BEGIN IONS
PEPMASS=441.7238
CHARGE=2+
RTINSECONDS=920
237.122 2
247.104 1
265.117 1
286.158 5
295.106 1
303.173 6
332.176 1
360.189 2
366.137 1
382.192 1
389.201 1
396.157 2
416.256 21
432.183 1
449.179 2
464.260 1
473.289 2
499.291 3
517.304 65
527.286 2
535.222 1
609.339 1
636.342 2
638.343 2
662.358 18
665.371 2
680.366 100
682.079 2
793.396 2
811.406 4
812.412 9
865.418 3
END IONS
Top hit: AMYTIAGR (very high)
Precursor mass error: -11.2 ppm; Intensity explained: 86%; Cleavages seen: 5 of 7; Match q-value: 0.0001; Protein match: ATP synthase subunit K, mitochondrial (PDIGIT_LOCUS10262, A0A9W4UMX0)
Labelled peaks:
680.366: y6
517.304: y5
416.256: y4
662.358: y6-H2O
303.173: y3
811.406: y7
499.291: y5-H2O
396.157: int(MYT)
449.179: b4-H2O
237.122: int(YT-CO)
793.396: y7-H2O
332.176: y6-NH3 2+
265.117: int(YT)
247.104: int(YT-H2O)
295.106: int(MY)

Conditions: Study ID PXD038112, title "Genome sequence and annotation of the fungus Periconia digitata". Organism of origin: Periconia digitata. Experimental condition: strain: Y3 (CNCM I-4278); material: mycelium. Protease used: trypsin. Analysis was carried out on timsTOF Pro.